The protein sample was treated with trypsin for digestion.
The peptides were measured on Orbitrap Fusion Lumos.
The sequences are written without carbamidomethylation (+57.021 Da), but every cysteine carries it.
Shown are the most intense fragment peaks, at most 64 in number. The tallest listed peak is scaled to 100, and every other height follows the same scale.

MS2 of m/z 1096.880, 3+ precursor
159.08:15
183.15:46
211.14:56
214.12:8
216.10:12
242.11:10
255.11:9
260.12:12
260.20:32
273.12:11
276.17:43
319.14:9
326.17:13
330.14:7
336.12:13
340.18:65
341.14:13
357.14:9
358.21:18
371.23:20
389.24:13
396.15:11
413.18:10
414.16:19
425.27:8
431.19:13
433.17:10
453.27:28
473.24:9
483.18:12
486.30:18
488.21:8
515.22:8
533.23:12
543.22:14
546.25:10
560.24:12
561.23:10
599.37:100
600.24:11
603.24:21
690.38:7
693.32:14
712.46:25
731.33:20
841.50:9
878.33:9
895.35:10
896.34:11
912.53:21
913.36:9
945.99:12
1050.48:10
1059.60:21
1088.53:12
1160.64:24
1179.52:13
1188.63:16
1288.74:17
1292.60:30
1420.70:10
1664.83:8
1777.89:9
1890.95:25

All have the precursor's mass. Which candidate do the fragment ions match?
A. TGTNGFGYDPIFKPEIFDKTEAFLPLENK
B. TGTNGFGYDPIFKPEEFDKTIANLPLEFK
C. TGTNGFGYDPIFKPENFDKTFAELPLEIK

The answer is C.

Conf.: high, 99%
Labelled peaks: y2 at 260.20 | y3 at 389.24 | y5 at 599.37 | y6 at 712.46 | y7 at 841.50 | y8 at 912.53 | y9 at 1059.60 | y10 at 1160.64 | y11 at 1288.74 | y16 at 1890.95 | y16^2 at 945.99 | y20^2 at 1188.63 | b2 at 159.08 | b3 at 260.12 | b5 at 431.19 | b9 at 913.36 | y3-H2O at 371.23 | y24-H2O^2 at 1420.70 | b3-H2O at 242.11 | b4-NH3 at 357.14 | b5-H2O at 413.18 | b5-NH3 at 414.16 | b6-H2O at 560.24 | b6-NH3 at 561.23 | b9-H2O at 895.35 | b9-NH3 at 896.34 | PI-CO internal at 183.15 | PI internal at 211.14 | TN internal at 216.10 | GTN-H2O internal at 255.11 | GTN internal at 273.12 | FK internal at 276.17 | NGF internal at 319.14 | DPI internal at 326.17 | GTNG internal at 330.14 | GYD internal at 336.12 | ELP internal at 340.18 | PEN internal at 341.14 | PIF internal at 358.21 | GYDP internal at 433.17 | ELPL internal at 453.27 | DPIF internal at 473.24 | FGYD internal at 483.18 | PIFK internal at 486.30 | PENF internal at 488.21 | PENFD internal at 603.24 | PENFDK internal at 731.33